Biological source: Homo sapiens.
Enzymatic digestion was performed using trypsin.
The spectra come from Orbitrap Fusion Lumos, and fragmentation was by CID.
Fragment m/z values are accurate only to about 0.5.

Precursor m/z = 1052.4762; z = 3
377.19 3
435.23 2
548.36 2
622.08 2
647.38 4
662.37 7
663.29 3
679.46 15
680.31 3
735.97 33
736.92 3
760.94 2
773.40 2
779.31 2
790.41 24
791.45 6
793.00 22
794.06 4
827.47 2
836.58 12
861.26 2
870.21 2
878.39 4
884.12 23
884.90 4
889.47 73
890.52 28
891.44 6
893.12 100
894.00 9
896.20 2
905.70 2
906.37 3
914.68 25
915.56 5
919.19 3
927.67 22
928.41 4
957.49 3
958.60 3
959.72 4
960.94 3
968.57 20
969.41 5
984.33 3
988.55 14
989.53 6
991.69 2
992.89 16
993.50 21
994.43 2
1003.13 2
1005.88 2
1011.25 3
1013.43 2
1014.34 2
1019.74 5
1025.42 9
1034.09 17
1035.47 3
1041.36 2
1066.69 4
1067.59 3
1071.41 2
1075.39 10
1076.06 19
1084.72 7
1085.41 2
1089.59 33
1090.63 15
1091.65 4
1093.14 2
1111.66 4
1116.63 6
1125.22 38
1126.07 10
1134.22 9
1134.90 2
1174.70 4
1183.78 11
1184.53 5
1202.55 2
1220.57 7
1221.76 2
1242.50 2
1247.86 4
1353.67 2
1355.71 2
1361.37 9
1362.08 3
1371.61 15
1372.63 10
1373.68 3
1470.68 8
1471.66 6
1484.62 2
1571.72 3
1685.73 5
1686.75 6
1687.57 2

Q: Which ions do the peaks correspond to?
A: 893.12 b13(2+), 889.47 y7, 1125.22 b17-H2O(2+), 1089.59 y9, 735.97 b10(2+), 890.52 y7 isotope, 790.41 y6, 884.12 b13-H2O(2+), 793.00 b11(2+), 968.57 b14(2+), 1034.09 b15(2+), 679.46 b9(2+), 1371.61 y11, 1090.63 y9 isotope, 988.55 y8, 836.58 b12(2+), 1183.78 b18(2+), 1075.39 b16-H2O(2+), 1372.63 y11 isotope, 1361.37 b21(2+), 1134.22 b17(2+), 1470.68 b10, 1220.57 y10, 662.37 y5, 791.45 y6 isotope, 1471.66 b10 isotope, 989.53 y8 isotope, 1686.75 y14 isotope, 1685.73 y14, 663.29 y5 isotope, 1571.72 y13, 377.19 b1, 1221.76 y10 isotope, 548.36 y4, 1242.50 b8, 773.40 y6-NH3, 1484.62 y12, 435.23 y3

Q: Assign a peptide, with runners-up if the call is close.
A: (+229.16)-M(+15.99)GFC(+57.02)TDREDINSLC(+47.98)MTVVQNLMER, 0.90